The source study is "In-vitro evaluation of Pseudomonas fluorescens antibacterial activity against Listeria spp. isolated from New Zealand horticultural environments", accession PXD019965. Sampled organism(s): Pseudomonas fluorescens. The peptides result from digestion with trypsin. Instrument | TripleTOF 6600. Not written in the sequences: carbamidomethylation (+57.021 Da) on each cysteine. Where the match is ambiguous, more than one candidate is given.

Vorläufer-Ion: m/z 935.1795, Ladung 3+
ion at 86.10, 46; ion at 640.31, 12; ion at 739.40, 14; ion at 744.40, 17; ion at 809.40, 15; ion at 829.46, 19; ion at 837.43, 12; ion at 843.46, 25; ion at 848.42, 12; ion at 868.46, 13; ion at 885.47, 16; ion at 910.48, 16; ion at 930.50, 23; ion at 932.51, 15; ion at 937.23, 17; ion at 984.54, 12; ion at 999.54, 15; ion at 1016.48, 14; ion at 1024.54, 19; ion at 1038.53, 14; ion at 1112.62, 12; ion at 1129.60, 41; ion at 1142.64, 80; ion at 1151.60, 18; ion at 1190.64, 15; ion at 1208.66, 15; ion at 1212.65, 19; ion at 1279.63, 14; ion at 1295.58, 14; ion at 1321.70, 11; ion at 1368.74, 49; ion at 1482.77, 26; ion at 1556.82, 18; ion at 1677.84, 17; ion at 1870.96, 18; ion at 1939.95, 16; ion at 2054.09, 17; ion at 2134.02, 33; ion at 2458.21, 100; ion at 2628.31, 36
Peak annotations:
mz,ion
1142.64,y11
1368.74,y13
86.10,imm. L/I
1482.77,y14
1024.54,b10
910.48,b9
1208.66,b12
1190.64,b12-H2O
1038.53,y20-NH3²⁺
Proposed peptide: IALVENAAQNIAINPEPSAVASLLEQK
P(correct): 60%
Next best: another sequence or form, 40%
Neutral mass: 2802.517 Da